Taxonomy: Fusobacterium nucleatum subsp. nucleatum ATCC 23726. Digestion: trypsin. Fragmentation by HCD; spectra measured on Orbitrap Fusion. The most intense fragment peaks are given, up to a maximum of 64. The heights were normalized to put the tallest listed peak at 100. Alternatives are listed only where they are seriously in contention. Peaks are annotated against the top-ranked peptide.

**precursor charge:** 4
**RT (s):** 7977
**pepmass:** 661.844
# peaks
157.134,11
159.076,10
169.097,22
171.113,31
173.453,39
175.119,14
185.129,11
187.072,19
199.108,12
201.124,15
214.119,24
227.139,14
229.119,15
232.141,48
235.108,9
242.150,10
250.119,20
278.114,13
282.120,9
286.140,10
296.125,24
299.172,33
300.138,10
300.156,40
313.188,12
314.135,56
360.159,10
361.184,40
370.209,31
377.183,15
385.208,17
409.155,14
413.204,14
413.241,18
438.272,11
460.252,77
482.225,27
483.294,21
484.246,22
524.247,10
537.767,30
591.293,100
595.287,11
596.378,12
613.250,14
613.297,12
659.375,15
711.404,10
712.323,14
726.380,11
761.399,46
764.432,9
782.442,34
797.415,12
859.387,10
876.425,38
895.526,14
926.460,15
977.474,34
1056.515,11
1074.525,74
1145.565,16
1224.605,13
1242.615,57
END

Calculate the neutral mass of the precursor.
The value is 2643.347 Da, the product of (m/z − 1.00728) and 4.

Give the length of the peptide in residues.
Length: 25 residues.

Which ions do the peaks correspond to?
157.134 internal AL-CO, 159.076 internal DA-CO, 169.097 internal PA, 171.113 b2, 175.119 y1, 185.129 internal AL, 187.072 internal DA, 199.108 internal PT, 201.124 internal LD-CO, 214.119 internal VN, 229.119 internal LD, 232.141 y2, 242.150 internal IQ, 250.119 internal NY-CO, 278.114 internal NY, 286.140 internal DVA, 296.125 internal PTD-H2O, 299.172 b3, 300.138 internal MPA, 300.156 internal LDA, 313.188 internal IQA, 314.135 internal PTD, 360.159 internal MVE, 361.184 y3, 370.209 b4, 377.183 internal VNY, 409.155 internal NYM, 413.204 internal PTDV, 413.241 internal ALLD, 460.252 y4, 482.225 internal PAPTD, 483.294 b5, 537.767 y10++, 591.293 y5, 596.378 b6, 613.297 y12-NH3++, 711.404 b7, 761.399 y7, 764.432 b8-H2O, 782.442 b8, 876.425 y8, 895.526 b9, 977.474 y9, 1056.515 y10-H2O, 1074.525 y10, 1145.565 y11, 1224.605 y12-H2O, 1242.615 y12

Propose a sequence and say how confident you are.
GIQALLDAIVNYMPAPTDVAMVEGR [firm]

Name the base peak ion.
That's y5 at m/z 591.293, in other words the last 5 residues (MVEGR), charge 1+.

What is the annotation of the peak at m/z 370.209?
Peak at m/z 370.209, assigned b4: the first 4 residues (GIQA), charge 1+.

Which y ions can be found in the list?
y1, y2, y3, y4, y5, y7, y8, y9, y10, y11 and y12.